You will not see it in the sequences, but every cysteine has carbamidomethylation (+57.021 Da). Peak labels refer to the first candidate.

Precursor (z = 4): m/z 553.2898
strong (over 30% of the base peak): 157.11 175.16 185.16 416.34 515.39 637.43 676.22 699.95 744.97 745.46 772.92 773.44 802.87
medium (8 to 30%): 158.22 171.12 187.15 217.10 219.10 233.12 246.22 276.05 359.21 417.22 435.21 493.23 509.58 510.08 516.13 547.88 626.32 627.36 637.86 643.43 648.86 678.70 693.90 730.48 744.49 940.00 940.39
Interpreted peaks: y1 175.16, y2 246.22, y3 359.21, y4 416.34, y5 515.39, y7 643.43, y8 730.48, y12++ 547.88, y15++ 744.97, y16++ 802.87, y19++ 940.00, y19+++ 627.36, y21+++ 699.95, b2 185.16, y1-H2O or a2 157.11, y13++ or y7-NH3 626.32, y20+++ or y14++ 676.22, y4 13C 417.22
Peptide: IAM(+15.99)GAFDHTRPPVASGAVGLAR 99%
PTMs: oxidation on M3
Formula: C96H156N30O28S
Intensity explained: 55%
Bonds covered: 13 of 21
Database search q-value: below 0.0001
Organism: Prymnesium parvum
Precursor neutral mass: 2209.130 Da

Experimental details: The sample originates from Prymnesium parvum. Digestion enzyme: trypsin. The fragmentation method was HCD, and the measurements were made on Orbitrap Fusion. Low-resolution MS/MS; allow 0.5 m/z on fragment masses.